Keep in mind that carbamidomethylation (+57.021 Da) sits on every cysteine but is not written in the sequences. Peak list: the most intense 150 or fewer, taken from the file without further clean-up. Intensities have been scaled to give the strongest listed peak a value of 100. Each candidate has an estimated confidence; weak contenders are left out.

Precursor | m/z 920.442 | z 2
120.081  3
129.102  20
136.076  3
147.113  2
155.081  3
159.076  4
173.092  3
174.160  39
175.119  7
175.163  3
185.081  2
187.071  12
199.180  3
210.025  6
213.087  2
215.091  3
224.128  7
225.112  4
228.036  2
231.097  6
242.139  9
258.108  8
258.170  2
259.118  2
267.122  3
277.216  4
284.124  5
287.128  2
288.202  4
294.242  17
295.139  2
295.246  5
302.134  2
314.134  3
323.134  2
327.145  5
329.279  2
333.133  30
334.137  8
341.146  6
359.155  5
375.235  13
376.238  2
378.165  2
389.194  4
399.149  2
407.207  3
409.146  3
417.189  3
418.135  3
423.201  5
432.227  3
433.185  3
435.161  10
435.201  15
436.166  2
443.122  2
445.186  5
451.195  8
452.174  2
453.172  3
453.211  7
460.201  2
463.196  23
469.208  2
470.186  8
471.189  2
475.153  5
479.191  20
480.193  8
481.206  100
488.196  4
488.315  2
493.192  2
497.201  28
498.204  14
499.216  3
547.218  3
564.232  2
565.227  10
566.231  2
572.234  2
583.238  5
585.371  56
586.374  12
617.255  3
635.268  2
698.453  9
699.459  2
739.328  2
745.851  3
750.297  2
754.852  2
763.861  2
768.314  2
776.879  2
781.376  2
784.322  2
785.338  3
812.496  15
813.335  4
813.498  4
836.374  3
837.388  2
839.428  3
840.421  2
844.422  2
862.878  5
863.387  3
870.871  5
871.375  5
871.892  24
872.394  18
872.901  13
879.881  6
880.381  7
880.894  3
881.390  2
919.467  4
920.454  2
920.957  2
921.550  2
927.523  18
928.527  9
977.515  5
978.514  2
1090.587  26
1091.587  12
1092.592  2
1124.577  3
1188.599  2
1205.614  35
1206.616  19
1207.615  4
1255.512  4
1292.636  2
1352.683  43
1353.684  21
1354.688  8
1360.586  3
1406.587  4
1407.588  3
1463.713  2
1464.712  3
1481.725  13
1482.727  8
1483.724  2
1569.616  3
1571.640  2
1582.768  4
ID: GEATEFDYDNLPISLR
Confidence in the match: 0.99
Modifications: none
Theoretical neutral mass: 1838.8687 Da
From protein: Secreted aspartic protease 5 (SAP5, P43094)
Taxon: Candida albicans
Peak labels: 175.119 [y1] | 288.202 [y2] | 375.235 [y3] | 488.315 [y4] | 585.371 [y5] | 698.453 [y6] | 812.496 [y7] | 927.523 [y8] | 1090.587 [y9] | 1205.614 [y10] | 1352.683 [y11] | 1481.725 [y12] | 1582.768 [y13] | 187.071 [b2] | 258.108 [b3] | 359.155 [b4] | 488.196 [b5] | 635.268 [b6] | 750.297 [b7] | 1255.512 [b11] | 1463.713 [y12-H2O] | 341.146 [b4-H2O] | 470.186 [b5-H2O] | 617.255 [b6-H2O] | 159.076 [a2] | 460.201 [a5] | 284.124 [int. EAT-H2O] | 302.134 [int. EAT] | 378.165 [int. TEF] | 493.192 [int. TEFD] | 120.081 [imm F] | 136.076 [imm Y] | 376.238 [y3 13C] | 471.189 [b5-H2O 13C] | 586.374 [y5 13C] | 699.459 [y6 13C] | 813.498 [y7 13C] | 928.527 [y8 13C] | 1091.587 [y9 13C] | 1092.592 [y9 13C2] | 1206.616 [y10 13C] | 1207.615 [y10 13C2] | 1353.684 [y11 13C] | 1354.688 [y11 13C2] | 1464.712 [y12-H2O 13C] | 1482.727 [y12 13C] | 1483.724 [y12 13C2]

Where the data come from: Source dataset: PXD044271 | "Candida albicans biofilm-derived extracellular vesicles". The sample originates from Candida albicans. Experimental condition: strain: SC5314; material: biofilm-derived extracellular vesicles; medium: RPMI 1640 with HEPES; time: 48 h biofilm growth. The protease here was trypsin. These spectra were measured on Q Exactive HF.